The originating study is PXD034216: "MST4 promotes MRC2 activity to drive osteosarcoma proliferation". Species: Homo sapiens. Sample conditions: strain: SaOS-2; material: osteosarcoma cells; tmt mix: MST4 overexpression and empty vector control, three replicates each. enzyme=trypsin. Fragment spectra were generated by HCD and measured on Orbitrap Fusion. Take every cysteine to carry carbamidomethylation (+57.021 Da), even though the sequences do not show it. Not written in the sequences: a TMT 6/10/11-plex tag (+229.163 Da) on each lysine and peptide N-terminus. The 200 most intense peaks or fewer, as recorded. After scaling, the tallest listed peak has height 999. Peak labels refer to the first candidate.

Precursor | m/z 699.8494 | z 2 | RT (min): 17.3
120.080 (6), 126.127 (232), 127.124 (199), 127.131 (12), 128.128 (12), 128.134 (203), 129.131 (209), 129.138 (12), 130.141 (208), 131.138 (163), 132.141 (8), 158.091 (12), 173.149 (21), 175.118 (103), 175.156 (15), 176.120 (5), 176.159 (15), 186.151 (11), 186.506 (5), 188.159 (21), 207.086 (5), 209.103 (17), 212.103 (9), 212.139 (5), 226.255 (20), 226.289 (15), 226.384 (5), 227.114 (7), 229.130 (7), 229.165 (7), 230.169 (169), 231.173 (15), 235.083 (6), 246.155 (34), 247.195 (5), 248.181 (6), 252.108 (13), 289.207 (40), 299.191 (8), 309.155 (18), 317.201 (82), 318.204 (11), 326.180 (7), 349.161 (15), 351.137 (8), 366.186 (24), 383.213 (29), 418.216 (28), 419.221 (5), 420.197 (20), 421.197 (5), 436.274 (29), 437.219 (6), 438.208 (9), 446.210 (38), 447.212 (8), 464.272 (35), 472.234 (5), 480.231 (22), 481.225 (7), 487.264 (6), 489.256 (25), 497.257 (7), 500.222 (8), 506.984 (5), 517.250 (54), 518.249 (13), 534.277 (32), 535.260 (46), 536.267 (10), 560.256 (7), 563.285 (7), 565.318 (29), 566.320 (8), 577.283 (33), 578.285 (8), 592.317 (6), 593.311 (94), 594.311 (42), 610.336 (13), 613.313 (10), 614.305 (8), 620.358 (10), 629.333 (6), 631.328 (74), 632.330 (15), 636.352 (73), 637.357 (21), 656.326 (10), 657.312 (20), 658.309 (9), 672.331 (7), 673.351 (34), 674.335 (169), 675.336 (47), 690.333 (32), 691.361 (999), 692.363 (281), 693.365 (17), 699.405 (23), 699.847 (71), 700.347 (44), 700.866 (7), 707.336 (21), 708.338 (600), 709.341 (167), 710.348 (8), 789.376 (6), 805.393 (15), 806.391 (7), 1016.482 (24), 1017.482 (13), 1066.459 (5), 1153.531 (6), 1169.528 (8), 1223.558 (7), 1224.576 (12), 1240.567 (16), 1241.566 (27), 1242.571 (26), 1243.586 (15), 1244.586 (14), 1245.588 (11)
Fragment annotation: y1 175.118; y2 246.155; y3 383.213; y4 497.257; y6 691.361; b1 317.201; b2 464.272; b3 593.311; b4 708.338; b5 805.393; b7 1016.482; b9 1224.576; y1-NH3 158.091; y2-NH3 229.130; y3-NH3 366.186; y4-NH3 480.231; y6-NH3 674.335; b4-H2O 690.333; a1 289.207; a2 436.274; a3 565.318; p++ 699.847; int. HA 209.103; int. PN 212.103; int. NH 252.108; int. PPN 309.155; int. PNH 349.161; int. PNHA 420.197; int. PPNH 446.210; int. PPNHA 517.250; imm. F 120.080; intact tag 230.169; tag reporter 126.127; tag reporter 127.124; tag reporter 127.131; tag reporter 128.128; tag reporter 128.134; tag reporter 129.131; tag reporter 129.138; tag reporter 130.141; tag reporter 131.138; tag reporter isotope 132.141; y1 isotope 176.120; intact tag isotope 231.173; b1 isotope 318.204; int. PNHA isotope 421.197; int. PPNH isotope 447.212; int. PPNHA isotope 518.249; a3 isotope 566.320; b3 isotope 594.311; y6-NH3 isotope 675.336; y6 isotope 692.363; y6 2nd isotope 693.365; p++ isotope 700.347; b4 isotope 709.341; b4 2nd isotope 710.348; b5 isotope 806.391; b7 isotope 1017.482
ID: SFEDPPNHAR, near certain
Mods: only the fixed ones
Formula: C58[13C]4H92N17[15N]O19
Matched intensity: 83%
Backbone bonds with an ion: 9 of 9
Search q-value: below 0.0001
Source protein: DNA (cytosine-5)-methyltransferase 1 (DNMT1, P26358)
Organism: Homo sapiens
Precursor neutral mass: 1397.684 Da
Stretches of unproven order: none